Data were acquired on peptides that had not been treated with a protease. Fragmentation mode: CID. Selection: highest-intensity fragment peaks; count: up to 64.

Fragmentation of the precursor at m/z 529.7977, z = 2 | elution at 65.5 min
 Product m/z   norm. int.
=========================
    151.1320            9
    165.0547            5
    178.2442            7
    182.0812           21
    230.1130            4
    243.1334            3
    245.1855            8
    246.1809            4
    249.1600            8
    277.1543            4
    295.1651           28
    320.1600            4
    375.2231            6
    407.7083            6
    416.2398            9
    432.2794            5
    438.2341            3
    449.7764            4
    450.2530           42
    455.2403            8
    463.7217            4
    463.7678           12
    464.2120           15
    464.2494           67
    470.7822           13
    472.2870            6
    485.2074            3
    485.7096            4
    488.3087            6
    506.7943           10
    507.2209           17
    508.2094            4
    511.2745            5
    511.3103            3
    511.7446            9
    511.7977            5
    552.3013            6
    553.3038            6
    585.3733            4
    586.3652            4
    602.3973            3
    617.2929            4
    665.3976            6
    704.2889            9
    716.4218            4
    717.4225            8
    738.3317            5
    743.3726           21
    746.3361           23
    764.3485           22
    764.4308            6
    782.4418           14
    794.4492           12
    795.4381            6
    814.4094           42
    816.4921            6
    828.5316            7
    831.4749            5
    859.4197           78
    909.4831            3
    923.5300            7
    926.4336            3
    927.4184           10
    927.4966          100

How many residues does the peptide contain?
9 amino acid residues.

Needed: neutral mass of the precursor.
Result 1057.581 Da; calc: (m/z − 1.00728) × 2.

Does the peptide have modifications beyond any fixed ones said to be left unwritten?
Nope.

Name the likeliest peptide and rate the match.
1. YLSHLEALL 98%

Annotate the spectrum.
245.19 y2+
249.16 a2+
277.15 b2+
407.71 b7++
455.24 b8-H2O++
464.25 b8++
743.37 b6+
764.43 y7-H2O+
782.44 y7+
814.41 b7+
909.48 b8-H2O+
927.50 b8+

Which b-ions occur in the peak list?
b2, b6, b7 and b8.

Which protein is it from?
Breakpoint cluster region protein (BCR, P11274), residues 513 to 521.